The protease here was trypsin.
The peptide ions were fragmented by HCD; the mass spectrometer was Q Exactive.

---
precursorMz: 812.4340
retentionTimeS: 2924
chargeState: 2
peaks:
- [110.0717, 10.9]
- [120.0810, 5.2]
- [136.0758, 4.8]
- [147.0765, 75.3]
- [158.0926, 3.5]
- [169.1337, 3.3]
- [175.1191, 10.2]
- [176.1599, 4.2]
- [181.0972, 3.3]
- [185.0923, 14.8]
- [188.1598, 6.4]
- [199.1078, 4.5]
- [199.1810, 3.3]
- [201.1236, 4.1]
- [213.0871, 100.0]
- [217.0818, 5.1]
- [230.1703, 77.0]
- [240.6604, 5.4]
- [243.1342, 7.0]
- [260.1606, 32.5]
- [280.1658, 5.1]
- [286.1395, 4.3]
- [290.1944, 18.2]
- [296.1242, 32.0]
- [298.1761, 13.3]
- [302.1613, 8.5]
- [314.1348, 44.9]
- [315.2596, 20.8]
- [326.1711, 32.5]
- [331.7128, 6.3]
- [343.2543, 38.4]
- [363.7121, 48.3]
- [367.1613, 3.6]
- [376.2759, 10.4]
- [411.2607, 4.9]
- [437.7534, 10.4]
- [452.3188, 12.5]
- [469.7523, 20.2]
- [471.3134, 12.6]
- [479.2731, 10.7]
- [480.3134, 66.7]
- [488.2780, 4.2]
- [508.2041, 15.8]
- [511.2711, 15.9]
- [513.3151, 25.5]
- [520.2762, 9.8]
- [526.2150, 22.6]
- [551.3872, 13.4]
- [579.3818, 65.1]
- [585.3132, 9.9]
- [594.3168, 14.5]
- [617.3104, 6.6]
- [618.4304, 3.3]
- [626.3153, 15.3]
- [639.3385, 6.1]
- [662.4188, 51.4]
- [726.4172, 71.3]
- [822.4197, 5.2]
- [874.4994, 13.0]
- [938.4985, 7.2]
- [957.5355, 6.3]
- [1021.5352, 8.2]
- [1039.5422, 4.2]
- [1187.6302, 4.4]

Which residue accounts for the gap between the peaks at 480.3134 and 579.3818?
Peak-to-peak difference 99.0684; matches valine (V), residue mass 99.0684.

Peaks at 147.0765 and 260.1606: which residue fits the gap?
For a gap of 113.0841, the match is leucine or isoleucine (L/I), with residue mass 113.0841.

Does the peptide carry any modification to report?
Yes, it bears a TMT 6/10/11-plex tag on the N-terminus and oxidation on M4.

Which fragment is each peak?
147.0765 is y1, 260.1606 is y2, 343.2543 is b1, 480.3134 is b2, 579.3818 is b3, 726.4172 is b4, 938.4985 is b6, 469.7523 is b6²⁺, 1039.5422 is b7, 520.2762 is b7²⁺, 626.3153 is b9²⁺, 243.1342 is y2-NH3, 662.4188 is b4-CH4SO, 874.4994 is b6-CH4SO, 1021.5352 is b7-H2O, 511.2711 is b7-H2O²⁺, 1187.6302 is b9-CH4SO, 617.3104 is b9-H2O²⁺, 315.2596 is a1, 452.3188 is a2, 551.3872 is a3, 181.0972 is TP-H2O internal, 185.0923 is PD-CO internal, 199.1078 is TP internal, 213.0871 is PD internal, 217.0818 is DT internal, 296.1242 is PDT-H2O internal, 314.1348 is PDT internal, 326.1711 is PDI internal, 526.2150 is PDTPD internal, 110.0717 is imm. H, 230.1703 is whole tag

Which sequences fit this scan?
(tmt)-IHVM(ox)PDTPDILQ, probability 0.99

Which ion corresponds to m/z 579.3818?
The signal at m/z 579.3818 corresponds to b3, namely the first 3 residues (IHV), charge 1+.

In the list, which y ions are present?
y1 and y2.

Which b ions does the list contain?
b1, b2, b3, b4, b6, b7 and b9.